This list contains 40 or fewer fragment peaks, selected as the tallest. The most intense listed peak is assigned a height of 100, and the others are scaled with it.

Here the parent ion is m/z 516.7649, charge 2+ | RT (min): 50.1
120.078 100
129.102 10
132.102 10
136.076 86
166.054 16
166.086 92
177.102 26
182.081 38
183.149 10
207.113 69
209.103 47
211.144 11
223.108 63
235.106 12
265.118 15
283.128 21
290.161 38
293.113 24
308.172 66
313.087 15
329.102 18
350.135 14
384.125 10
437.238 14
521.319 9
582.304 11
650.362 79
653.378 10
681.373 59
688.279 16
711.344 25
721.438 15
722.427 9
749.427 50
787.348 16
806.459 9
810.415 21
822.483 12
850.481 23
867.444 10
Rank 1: HAVPIYEGF, probability 99%
Mods: none
Molecular formula: C50H69N11O13
Calculated mass: 1031.5076 Da
Mass error: +7.4 ppm
Matched intensity: 47%
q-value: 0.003
Residues whose order the peaks leave open: H1-A2, P4-Y6
Peak assignments:
mz,ion
166.086,y1
223.108,y2
209.103,b2
308.172,b3
681.373,b6
810.415,b7
867.444,b8
290.161,b3-H2O
653.378,a6
183.149,internal PI-CO
211.144,internal PI
265.118,internal YE-CO
293.113,internal YE
350.135,internal YEG
136.076,imm. Y

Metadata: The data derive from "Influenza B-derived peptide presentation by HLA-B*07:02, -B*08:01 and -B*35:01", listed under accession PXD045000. The origin of the sample is Homo sapiens. Experimental condition: strain: C1R.B*35:01; material: B-lymphoblastoid cells; genotype: transfected with HLA-B*35:01; treatment: uninfected; extract: HLA class I peptides immunopurified with W6/32 antibody; fraction: pool 3. The peptides were measured without protease digestion. Which instrument? Q Exactive.